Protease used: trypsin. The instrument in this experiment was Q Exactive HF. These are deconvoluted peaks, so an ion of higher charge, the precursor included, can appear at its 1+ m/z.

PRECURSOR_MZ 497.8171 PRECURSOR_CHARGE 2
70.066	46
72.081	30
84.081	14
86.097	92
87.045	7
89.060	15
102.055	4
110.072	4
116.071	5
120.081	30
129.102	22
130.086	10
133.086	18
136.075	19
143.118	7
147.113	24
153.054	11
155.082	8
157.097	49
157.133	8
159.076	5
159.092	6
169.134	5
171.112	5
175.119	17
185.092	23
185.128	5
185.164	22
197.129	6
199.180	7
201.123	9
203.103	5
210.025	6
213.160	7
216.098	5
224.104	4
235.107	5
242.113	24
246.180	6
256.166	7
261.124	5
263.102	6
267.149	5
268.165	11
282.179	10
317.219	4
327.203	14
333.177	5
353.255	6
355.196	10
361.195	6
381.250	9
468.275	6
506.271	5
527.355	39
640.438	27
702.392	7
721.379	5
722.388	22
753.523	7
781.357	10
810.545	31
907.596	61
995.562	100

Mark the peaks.
147.113 [y1], 246.180 [y2], 317.219 [y3], 527.355 [y5], 640.438 [y6], 753.523 [y7], 810.545 [y8], 907.596 [y9], 185.092 [b2], 242.113 [b3], 355.196 [b4], 129.102 [y1-H2O], 130.086 [y1-NH3], 224.104 [b3-H2O], 157.097 [a2], 327.203 [a4], 143.118 [internal-GI-CO], 155.082 [internal-PG], 157.133 [internal-LA-CO], 171.112 [internal-GI], 185.128 [internal-LA], 268.165 [internal-PGI], 282.179 [internal-PLA], 381.250 [internal-PGII], 70.066 [P immonium], 72.081 [V immonium], 84.081 [K-NH3 immonium], 86.097 [L/I immonium]

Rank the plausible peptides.
SPGIIPLAVK
ID confidence: 0.99

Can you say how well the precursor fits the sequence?
Theoretical m/z = 497.8184, thus error = -2.6 ppm.

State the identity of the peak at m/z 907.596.
m/z: 907.596 | Ion: y9 | Description: the last 9 residues (PGIIPLAVK), charge 1+

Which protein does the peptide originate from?
Kinesin-like protein KIN-7C, mitochondrial (KIN7C, Q8W5R6), residues 171 to 180; it is shared, with other genes numbering 14.

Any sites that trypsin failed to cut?
None present.